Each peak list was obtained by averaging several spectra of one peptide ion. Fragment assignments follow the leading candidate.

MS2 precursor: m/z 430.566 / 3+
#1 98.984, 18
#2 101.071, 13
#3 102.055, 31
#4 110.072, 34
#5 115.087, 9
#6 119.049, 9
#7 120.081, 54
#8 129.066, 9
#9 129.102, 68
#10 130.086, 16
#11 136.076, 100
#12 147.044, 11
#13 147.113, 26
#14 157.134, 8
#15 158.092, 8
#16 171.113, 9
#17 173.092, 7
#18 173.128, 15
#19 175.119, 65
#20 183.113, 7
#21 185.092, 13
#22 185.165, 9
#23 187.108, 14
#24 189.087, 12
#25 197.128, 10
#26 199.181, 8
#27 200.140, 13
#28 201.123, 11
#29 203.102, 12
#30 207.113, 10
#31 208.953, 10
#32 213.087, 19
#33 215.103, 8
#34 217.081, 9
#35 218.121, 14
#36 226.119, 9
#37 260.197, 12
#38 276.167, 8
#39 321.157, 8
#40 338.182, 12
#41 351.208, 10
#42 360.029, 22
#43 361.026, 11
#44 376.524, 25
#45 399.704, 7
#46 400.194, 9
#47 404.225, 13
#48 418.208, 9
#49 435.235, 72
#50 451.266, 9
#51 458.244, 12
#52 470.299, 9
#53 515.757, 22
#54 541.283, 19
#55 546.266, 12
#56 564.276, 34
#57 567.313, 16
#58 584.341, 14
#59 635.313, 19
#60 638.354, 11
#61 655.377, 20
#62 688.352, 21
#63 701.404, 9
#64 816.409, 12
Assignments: 175.119 (y1) | 338.182 (y2) | 435.235 (y3) | 218.121 (y3(2+)) | 564.276 (y4) | 635.313 (y5) | 470.299 (b4) | 584.341 (b5) | 655.377 (b6) | 158.092 (y1-17) | 321.157 (y2-17) | 418.208 (y3-17) | 546.266 (y4-18) | 515.757 (y9-18(2+)) | 567.313 (b5-17) | 638.354 (b6-17) | 102.055 (imm. E) | 136.076 (imm. Y)
Proposed peptide: KLLDNAAEPYR (confident)
PTMs: none | Molecular formula: C57H92N16O18 | Calculated mass: 1288.6776 Da | Explained intensity: 41% | Cleavages seen: 7 of 10

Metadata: The sample was prepared from Escherichia coli. These are HCD spectra.